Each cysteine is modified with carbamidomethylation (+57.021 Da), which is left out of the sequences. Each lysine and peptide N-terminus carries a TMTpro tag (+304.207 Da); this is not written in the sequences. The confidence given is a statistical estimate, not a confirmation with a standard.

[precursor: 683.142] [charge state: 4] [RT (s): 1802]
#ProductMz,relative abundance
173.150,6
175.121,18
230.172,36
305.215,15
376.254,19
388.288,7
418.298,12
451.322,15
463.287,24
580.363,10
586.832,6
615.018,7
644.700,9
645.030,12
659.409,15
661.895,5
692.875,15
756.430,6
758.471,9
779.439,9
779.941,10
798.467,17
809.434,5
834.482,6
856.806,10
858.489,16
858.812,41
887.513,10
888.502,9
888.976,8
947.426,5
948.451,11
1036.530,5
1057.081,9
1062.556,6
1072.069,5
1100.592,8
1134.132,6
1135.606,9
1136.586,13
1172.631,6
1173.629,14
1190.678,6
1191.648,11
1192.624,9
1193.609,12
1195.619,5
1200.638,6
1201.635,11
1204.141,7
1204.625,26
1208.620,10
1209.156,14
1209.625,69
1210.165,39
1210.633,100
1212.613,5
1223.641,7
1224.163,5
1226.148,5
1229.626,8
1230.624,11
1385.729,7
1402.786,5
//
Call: ASPVVEERPDKDFAEK
Est. probability: 0.99
Chemical formula: C103[13C]21H200N24[15N]6O37; Explained intensity: 25%; Cleavages seen: 10 of 15; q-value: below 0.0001; Precursor neutral mass: 2728.539 Da
Labelled peaks: 463.287 (b2) | 376.254 (b1) | 798.467 (y4) | 692.875 (b10^2) | 451.322 (y1) | 305.215 (cleaved tag) | 659.409 (b4) | 645.030 (b12^3 M+1) | 779.941 (y8^2 M+1) | 887.513 (b6) | 580.363 (y2) | 758.471 (b5) | 644.700 (b12^3) | 779.439 (y8^2) | 615.018 (y10^3) | 756.430 (y14^3) | 1134.132 (y14^2) | 586.832 (b8^2)

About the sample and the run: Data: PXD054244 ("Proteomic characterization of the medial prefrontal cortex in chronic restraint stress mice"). Derived from Mus musculus. Sample details: material: medial prefrontal cortex. Digestion was done with trypsin. The measurements were made on Orbitrap Fusion Lumos.